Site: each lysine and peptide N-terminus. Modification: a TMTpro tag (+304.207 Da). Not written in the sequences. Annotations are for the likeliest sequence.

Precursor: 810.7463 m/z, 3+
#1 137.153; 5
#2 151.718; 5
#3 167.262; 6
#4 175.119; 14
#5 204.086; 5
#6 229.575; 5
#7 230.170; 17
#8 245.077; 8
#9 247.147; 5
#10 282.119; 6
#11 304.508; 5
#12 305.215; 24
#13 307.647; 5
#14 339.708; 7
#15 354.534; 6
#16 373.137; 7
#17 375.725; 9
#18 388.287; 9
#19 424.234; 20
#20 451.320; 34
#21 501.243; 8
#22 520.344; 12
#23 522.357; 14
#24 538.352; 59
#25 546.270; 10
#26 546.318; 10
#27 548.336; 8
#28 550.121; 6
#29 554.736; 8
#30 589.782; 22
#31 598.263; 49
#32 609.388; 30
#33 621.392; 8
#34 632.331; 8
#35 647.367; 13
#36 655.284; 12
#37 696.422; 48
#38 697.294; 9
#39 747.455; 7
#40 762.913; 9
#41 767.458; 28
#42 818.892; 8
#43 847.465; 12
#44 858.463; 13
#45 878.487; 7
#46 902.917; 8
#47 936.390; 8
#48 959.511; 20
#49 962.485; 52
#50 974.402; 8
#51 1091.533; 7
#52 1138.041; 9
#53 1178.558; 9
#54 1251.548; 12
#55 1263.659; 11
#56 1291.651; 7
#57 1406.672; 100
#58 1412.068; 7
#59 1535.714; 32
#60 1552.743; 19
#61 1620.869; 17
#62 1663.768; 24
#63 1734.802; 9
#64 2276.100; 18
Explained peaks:
| m/z | ion |
|---|---|
| 1406.67 | b10+ |
| 538.35 | y2+ |
| 962.49 | b6+ |
| 696.42 | y4+ |
| 451.32 | y1+ |
| 1535.71 | b11+ |
| 609.39 | y3+ |
| 767.46 | y5+ |
| 1663.77 | b12+ |
| 305.22 | whole tag |
| 589.78 | b8++ |
| 424.23 | b5++ |
| 520.34 | y2-H2O+ |
| 847.47 | b5+ |
| 546.27 | b7++ |
| 1734.80 | b13+ |
| 1178.56 | b8+ |
| 902.92 | b14-NH3++ |
| 245.08 | internal DE |
| 878.49 | y6-NH3+ |
| 1291.65 | b9+ |
| 373.14 | internal DEQ |
| 339.71 | y4-H2O++ |
| 1091.53 | b7+ |
Best candidate: AREADDESLDEQASASK
Confidence: near certain
Theoretical neutral mass: 2429.2167 Da | Precursor error: +0.1 ppm | Share of listed intensity explained: 58% | Backbone bonds with an ion: 12 of 16 | Protein match: Cdc42 effector protein 4 (Cdc42ep4, Q9JM96) | Taxon: Mus musculus | Order not shown by the fragments: A1-D5

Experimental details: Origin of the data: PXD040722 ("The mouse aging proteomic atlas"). Species: Mus musculus. The enzyme used for digestion was trypsin. Instrument for these spectra: Orbitrap Fusion Lumos.